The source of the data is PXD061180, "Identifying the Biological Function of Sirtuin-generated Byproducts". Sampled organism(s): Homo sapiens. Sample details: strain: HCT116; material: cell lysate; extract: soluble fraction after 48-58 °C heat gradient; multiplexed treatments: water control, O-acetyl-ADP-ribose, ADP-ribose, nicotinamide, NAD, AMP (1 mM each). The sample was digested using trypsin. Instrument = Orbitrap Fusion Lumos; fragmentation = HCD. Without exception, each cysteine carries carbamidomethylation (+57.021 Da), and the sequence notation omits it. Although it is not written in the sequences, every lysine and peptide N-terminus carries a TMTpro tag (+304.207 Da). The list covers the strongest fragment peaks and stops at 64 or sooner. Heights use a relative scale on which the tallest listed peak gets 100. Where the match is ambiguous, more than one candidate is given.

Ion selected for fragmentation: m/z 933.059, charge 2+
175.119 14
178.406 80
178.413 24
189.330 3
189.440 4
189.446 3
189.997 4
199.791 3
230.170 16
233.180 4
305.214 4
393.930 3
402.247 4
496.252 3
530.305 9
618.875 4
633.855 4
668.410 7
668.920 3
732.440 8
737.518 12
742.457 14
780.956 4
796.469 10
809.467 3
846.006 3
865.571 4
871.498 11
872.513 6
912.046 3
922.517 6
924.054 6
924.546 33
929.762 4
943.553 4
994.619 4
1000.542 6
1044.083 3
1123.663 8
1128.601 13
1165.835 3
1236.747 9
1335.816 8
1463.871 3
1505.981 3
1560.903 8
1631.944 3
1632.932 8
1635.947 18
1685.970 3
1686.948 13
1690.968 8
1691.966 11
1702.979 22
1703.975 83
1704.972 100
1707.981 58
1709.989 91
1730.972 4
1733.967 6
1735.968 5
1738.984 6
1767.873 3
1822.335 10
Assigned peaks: y1 at 175.119 | y3 at 402.247 | y4 at 530.305 | y6 at 742.457 | y7 at 871.498 | y8 at 1000.542 | y9 at 1128.601 | b1 at 737.518 | b2 at 865.571 | b3 at 994.619 | b4 at 1123.663 | b5 at 1236.747 | b5++ at 618.875 | b6 at 1335.816 | b6++ at 668.410 | b7 at 1463.871 | b7++ at 732.440 | b8++ at 796.469 | b9++ at 846.006 | p-H2O++ at 924.054 | p-NH3++ at 924.546 | intact tag at 305.214
Plausible peptides: {"KQEELVQQVR": "99%"}
Modifications: only the fixed ones
Chemical formula: C69[13C]14H143N19[15N]4O24
Bond coverage: 9 of 9
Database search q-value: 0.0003